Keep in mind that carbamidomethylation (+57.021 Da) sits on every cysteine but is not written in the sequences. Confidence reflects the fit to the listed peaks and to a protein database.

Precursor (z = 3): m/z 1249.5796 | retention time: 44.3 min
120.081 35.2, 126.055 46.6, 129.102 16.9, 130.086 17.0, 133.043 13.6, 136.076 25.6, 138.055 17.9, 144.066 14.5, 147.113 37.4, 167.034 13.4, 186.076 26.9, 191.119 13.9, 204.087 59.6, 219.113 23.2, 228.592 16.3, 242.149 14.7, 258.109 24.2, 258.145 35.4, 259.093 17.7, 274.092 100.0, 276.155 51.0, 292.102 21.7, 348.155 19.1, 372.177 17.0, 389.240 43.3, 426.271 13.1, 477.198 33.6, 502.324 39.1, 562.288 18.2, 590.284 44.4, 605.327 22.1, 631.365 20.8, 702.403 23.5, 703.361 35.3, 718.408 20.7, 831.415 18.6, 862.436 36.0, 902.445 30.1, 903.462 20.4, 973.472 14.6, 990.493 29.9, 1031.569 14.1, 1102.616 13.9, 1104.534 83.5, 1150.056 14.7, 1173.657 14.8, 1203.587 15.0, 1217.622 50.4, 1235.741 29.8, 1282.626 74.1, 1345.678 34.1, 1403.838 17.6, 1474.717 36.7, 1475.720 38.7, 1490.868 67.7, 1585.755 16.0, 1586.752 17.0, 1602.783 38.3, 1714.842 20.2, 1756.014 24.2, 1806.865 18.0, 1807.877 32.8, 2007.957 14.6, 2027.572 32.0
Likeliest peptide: AFEELLQASDVDYCVAEGFQEQLNQCAELLEK, 99%
PTMs: only the fixed ones | Calculated mass: 3745.7128 Da | Precursor mass error: +1.1 ppm | Share of listed intensity explained: 60% | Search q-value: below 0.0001 | Protein's organism: Homo sapiens | Order taken from the database: A1-F2, A8-D10, D12-E17, G18-F19, L23-N24
Identified fragments: b10 1104.534; y2 276.155; y10 1217.622; b5 590.284; y3 389.240; y4 502.324; y12 13C 1475.720; y13 1602.783; y1 147.113; y12 1474.717; y7 862.436; y2-H2O 258.145; b6 703.361; imm(F) 120.081; y11 1345.678; b4 477.198; y15 13C 1807.877; y8 990.493; imm(Y) 136.076; internal QE 258.109; y6 702.403; b2 219.113; y5 631.365; b3 348.155; b7 831.415; a5 562.288; y15 1806.865; internal EE 259.093; y1-NH3 130.086; y13-NH3 13C 1586.752; internal EEL 372.177; y1-H2O 129.102; y13-NH3 1585.755; b11 1203.587; internal LQ 242.149; y8-NH3 973.472; a2 191.119; imm(C(cam)) 133.043; internal LLQA 426.271

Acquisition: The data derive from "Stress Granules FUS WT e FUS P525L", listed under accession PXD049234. Organism of origin: Homo sapiens. Recorded for this sample: material: stress granule immunoprecipitate; genotype: FUS P525L; treatment: anti-GFP pull-down (GFP-G3BP1); stress: sodium arsenite 0.5 mM. Proteins were proteolysed with trypsin. Peptides were fragmented with HCD and the spectra were recorded on Orbitrap Exploris 480.